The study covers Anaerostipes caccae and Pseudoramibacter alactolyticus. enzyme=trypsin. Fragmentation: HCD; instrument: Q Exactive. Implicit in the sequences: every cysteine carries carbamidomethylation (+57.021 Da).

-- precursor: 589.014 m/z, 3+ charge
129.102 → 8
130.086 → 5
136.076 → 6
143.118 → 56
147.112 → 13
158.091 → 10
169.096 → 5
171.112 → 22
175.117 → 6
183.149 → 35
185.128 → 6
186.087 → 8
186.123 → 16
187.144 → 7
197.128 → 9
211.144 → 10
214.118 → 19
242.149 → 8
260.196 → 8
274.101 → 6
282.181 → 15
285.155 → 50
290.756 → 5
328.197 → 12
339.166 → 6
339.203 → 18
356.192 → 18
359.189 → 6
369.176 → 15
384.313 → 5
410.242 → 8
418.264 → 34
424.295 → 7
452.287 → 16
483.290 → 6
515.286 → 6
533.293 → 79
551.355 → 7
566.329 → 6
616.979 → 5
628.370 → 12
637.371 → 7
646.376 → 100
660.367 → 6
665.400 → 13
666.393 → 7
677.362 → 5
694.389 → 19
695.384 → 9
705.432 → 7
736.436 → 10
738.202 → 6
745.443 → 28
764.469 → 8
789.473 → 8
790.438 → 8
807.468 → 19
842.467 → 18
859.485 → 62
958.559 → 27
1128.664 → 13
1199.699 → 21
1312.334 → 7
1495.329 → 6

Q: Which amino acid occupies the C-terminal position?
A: That is lysine (K).

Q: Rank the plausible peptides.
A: GLNAPIAGLVNVLN[Deamidated]GTIK
Confidence in the match: 0.99

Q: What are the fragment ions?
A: y1 at 147.112, y2 at 260.196, y4 at 418.264, y5 at 533.293, y6 at 646.376, y7 at 745.443, y8 at 859.485, y9 at 958.559, y11 at 1128.664, y12 at 1199.699, b2 at 171.112, b3 at 285.155, b4 at 356.192, b6 at 566.329, b7 at 637.371, b8 at 694.389, b9 at 807.468, y1-H2O at 129.102, y1-NH3 at 130.086, y5-H2O at 515.286, y6-H2O at 628.370, y8-NH3 at 842.467, b4-NH3 at 339.166, b8-NH3 at 677.362, b9-NH3 at 790.438, a2 at 143.118, a4 at 328.197, a8 at 666.393, int(NA-CO) at 158.091, int(AP) at 169.096, int(PI-CO) at 183.149, int(IA) at 185.128, int(NA) at 186.087, int(VN-CO) at 186.123, int(PI) at 211.144, int(VN) at 214.118, int(IAG) at 242.149, int(N[Deamidated]GT) at 274.101, int(API) at 282.181, int(PIAG) at 339.203, int(PIAGL) at 452.287, int(PIAGLV) at 551.355

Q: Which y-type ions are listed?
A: y1, y2, y4, y5, y6, y7, y8, y9, y11 and y12.